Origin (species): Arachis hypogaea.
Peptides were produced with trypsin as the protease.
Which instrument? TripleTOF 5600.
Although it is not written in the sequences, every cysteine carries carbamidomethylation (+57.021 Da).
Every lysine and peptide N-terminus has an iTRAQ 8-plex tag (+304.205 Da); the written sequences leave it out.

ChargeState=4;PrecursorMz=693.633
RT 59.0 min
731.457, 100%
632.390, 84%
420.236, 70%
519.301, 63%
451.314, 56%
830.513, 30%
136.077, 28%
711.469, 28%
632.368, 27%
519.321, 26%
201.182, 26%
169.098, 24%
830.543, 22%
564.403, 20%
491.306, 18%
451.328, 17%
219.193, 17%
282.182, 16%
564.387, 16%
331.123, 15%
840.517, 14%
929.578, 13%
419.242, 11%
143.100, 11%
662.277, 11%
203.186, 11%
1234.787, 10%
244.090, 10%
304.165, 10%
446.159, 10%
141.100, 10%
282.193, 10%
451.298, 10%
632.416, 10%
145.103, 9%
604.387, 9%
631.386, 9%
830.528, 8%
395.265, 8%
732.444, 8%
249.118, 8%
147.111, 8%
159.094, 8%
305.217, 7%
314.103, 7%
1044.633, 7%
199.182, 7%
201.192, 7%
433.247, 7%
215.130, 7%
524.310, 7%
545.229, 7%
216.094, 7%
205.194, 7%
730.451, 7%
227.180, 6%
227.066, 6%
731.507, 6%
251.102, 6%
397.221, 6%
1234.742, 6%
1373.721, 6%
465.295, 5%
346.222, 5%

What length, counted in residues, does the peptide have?
The peptide is 19 residues long.

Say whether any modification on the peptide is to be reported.
No modification to report.

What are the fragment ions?
451.314	y1+ +K
564.403	y2+ +L
711.469	y3+ +F
840.517	y4+ +E
1234.787	y8+
420.236	b1+ +D
519.301	b2+ +V
632.390	b3+ +L
731.457	b4+ +V
830.528	b5+ +V
1044.633	b7+ +VD
491.306	a2+
604.387	a3+
141.100	internal PA-CO
169.098	internal PA
244.090	internal QD
282.182	internal PAL
331.123	internal DSQ
395.265	internal PALL
524.310	internal PALLE
136.077	imm(Y)

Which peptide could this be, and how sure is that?
DVLVVVDSQDYPALLEFLK, 0.99

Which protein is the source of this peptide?
MGS-like domain-containing protein (Ahy_B10g106236, A0A444XA98), residues 220 to 238; number of other genes with the same peptide: 1.

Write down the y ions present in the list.
y1, y2, y3, y4 and y8.